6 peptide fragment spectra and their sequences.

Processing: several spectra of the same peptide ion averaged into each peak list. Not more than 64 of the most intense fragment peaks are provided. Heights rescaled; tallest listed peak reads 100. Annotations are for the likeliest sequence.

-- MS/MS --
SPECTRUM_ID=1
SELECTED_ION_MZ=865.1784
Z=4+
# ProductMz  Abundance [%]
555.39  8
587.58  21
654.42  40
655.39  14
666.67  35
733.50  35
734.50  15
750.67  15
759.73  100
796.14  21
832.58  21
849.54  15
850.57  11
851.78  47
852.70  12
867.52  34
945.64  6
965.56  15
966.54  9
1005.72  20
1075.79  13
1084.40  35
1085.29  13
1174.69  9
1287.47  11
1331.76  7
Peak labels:
- 733.50: y_6
- 832.58: y_7 +V
- 945.64: y_8 +I
- 587.58: y_11++ +GGN
- 1331.76: y_13 +SA
- 666.67: y_13++
- 759.73: y_15++ +GE
- 851.78: y_17++ +LA
- 1084.40: y_21++
- 867.52: b_10
- 1287.47: y_25-H2O++
- 849.54: b_10-H2O
- 734.50: y_6 isotope
Interpretation: GGVPGLDDGVPVDLGTC(cam)FLAGESAGGNIVHHVANR
Estimated confidence: probable
Could also be: nothing close

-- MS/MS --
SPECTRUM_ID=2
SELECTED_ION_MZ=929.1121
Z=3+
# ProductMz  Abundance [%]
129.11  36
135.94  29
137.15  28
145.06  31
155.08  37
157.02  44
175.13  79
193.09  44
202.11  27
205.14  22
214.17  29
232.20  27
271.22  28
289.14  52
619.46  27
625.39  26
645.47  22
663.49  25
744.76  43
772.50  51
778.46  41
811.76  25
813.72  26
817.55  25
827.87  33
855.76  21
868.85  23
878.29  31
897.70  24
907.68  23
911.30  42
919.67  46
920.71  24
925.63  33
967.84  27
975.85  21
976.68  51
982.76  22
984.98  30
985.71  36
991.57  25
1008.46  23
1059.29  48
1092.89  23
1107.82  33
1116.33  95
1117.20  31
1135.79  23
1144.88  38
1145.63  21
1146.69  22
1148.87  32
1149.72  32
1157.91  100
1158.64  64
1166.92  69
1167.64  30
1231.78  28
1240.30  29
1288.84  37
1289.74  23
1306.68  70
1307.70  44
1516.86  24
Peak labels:
- 193.09: y_2 +SS
- 817.55: y_8
- 897.70: y_17++
- 155.08: b_2 +GP
- 991.57: b_9
- 1306.68: b_12 +LSD
- 1516.86: b_14 +PL
- 827.87: b_15++ +H
- 878.29: b_16++ +T
- 619.46: b_17+++ +T
- 984.98: b_18++ +I
- 1116.33: b_20++ +FD
- 744.76: b_20+++
- 1166.92: b_21++ +T
- 1240.30: b_22++ +F
- 232.20: y_3-H2O
- 868.85: b_16-H2O++
- 919.67: b_17-H2O++
- 1307.70: b_12 isotope
Interpretation: GPLNNWATHLSDPLHTTIFDTFGGSS
Estimated confidence: probable
Could also be: nothing close

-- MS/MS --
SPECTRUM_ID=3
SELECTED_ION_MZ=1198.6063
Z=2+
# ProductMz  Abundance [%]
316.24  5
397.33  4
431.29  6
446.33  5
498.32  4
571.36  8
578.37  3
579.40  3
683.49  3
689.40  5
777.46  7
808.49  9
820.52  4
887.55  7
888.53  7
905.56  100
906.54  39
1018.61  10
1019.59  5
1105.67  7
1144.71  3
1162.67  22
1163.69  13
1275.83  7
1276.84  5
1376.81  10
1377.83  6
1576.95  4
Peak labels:
- 808.49: y_7
- 905.56: y_8 +P
- 1018.61: y_9 +L
- 1105.67: y_10 +S
- 1162.67: y_11 +G
- 1275.83: y_12 +L
- 1376.81: y_13 +T
- 1576.95: y_15 +SL
- 316.24: b_3 +IDS
- 820.52: b_7
- 446.33: y_4-NH3
- 887.55: y_8-H2O
- 1144.71: y_11-H2O
- 397.33: b_4-H2O
- 906.54: y_8 isotope
- 1019.59: y_9 isotope
- 1163.69: y_11 isotope
- 1276.84: y_12 isotope
- 1377.83: y_13 isotope
Interpretation: IDSVEFESLTLGSLPPTFQGMK
Estimated confidence: probable
Could also be: nothing close

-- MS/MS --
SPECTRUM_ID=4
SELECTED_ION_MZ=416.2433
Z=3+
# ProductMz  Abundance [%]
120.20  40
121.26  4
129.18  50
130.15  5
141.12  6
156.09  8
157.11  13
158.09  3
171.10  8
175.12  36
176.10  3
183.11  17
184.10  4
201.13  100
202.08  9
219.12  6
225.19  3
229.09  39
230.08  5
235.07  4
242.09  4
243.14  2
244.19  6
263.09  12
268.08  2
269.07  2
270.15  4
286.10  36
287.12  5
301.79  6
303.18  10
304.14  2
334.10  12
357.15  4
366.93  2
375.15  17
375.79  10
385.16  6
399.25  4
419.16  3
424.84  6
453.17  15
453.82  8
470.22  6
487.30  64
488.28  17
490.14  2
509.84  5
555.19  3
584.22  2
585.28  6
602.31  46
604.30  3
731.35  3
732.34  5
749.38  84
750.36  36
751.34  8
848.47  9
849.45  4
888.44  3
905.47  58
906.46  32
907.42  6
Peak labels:
- 175.12: y_1 +R
- 303.18: y_2 +K
- 487.30: y_4 +AL
- 602.31: y_5 +D
- 301.79: y_5++
- 749.38: y_6 +F
- 375.15: y_6++
- 848.47: y_7 +V
- 424.84: y_7++
- 905.47: y_8 +G
- 453.17: y_8++
- 509.84: y_9++ +I
- 229.09: b_2 +ID
- 157.11: y_1-H2O
- 585.28: y_5-NH3
- 731.35: y_6-H2O
- 888.44: y_8-NH3
- 201.13: a_2
- 120.20: immonium F
- 488.28: y_4 isotope
- 750.36: y_6 isotope
- 849.45: y_7 isotope
- 906.46: y_8 isotope
Interpretation: IDIGVFDALKR
Estimated confidence: secure
Could also be: nothing close

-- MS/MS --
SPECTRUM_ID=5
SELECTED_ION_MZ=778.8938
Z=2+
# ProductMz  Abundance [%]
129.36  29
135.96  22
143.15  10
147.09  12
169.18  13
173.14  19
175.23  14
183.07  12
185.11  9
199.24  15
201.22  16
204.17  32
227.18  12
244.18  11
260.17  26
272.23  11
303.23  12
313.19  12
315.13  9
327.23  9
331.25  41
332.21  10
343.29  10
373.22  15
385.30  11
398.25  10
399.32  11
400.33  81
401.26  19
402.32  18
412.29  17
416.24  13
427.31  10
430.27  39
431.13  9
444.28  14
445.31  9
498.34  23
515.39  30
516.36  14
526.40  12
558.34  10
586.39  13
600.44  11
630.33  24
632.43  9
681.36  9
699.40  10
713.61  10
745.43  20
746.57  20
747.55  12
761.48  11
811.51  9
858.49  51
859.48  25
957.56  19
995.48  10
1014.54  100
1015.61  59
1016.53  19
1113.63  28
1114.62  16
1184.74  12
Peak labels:
- 147.09: y_1 +K
- 204.17: y_2 +G
- 303.23: y_3 +V
- 400.33: y_4 +P
- 515.39: y_5 +D
- 630.33: y_6 +D
- 745.43: y_7 +D
- 858.49: y_8 +L
- 957.56: y_9 +V
- 1014.54: y_10 +G
- 1113.63: y_11 +V
- 1184.74: y_12 +A
- 201.22: b_2 +IS
- 373.22: b_4 +GD
- 444.28: b_5 +A
- 600.44: b_7 +VG
- 699.40: b_8 +V
- 498.34: y_5-NH3
- 183.07: b_2-H2O
- 681.36: b_8-H2O
- 173.14: a_2
- 416.24: a_5
- 401.26: y_4 isotope
- 516.36: y_5 isotope
- 859.48: y_8 isotope
- 1015.61: y_10 isotope
- 1114.62: y_11 isotope
Interpretation: ISGDAVGVLDDDPVGK
Estimated confidence: secure
Could also be: nothing close

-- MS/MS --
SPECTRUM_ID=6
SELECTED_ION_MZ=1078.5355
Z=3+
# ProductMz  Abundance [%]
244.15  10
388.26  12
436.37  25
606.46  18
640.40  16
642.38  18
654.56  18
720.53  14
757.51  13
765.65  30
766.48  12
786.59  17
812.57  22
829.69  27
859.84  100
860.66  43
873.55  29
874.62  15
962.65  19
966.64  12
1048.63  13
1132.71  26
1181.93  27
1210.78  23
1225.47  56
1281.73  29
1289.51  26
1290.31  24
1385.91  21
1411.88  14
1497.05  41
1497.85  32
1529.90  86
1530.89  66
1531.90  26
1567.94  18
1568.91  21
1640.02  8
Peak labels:
- 436.37: y_4
- 606.46: y_6 +VA
- 962.65: y_9 +QDL
- 1132.71: y_11 +AV
- 1529.90: y_16
- 765.65: y_16++
- 829.69: y_17++ +K
- 1181.93: y_24++
- 1225.47: y_25++ +S
- 1289.51: y_26++ +Q
- 859.84: y_26+++
- 1497.05: y_30++
- 1640.02: y_17-H2O
- 640.40: b_6-NH3
- 757.51: a_7
- 1530.89: y_16 isotope
Interpretation: IQSDNVQSAGSIDNFKPGAGDAVQDLVATTSK
Estimated confidence: probable
Could also be: nothing close

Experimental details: Sample origin: Zea mays. MS/MS fragmentation: HCD. MS2 resolution: low (0.5 m/z tolerance).